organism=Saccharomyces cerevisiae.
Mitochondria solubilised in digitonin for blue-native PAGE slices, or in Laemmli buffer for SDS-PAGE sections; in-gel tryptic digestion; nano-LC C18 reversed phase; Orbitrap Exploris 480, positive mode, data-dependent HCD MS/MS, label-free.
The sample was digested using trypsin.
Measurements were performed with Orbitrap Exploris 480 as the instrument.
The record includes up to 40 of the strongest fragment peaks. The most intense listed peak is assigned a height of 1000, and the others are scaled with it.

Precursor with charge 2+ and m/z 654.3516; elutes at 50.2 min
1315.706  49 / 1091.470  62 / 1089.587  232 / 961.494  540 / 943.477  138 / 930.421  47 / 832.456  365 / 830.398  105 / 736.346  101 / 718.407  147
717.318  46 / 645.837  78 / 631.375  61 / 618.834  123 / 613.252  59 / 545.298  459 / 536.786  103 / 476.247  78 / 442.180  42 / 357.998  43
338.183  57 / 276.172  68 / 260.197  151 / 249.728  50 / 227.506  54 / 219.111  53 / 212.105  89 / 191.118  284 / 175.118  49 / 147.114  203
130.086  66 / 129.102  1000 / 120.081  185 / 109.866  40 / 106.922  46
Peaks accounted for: [(147.114, "y1"), (260.197, "y2"), (631.375, "y6"), (718.407, "y7"), (832.456, "y8"), (961.494, "y9"), (1089.587, "y10"), (545.298, "y10^2+"), (618.834, "y11^2+"), (219.111, "b2"), (476.247, "b4"), (129.102, "y1-H2O"), (130.086, "y1-NH3"), (943.477, "y9-H2O"), (536.786, "y10-NH3^2+"), (191.118, "a2"), (645.837, "p-NH3^2+"), (276.172, "int FK"), (120.081, "immonium F")]
Call: AFKENSNSGIIK (confidence 99%)
Modified residues: none; Molecular formula: C57H94N16O19; Calculated monoisotopic mass: 1306.6881 Da; Bond coverage: 8 of 11; Species: Saccharomyces cerevisiae; Neutral mass: 1306.689 Da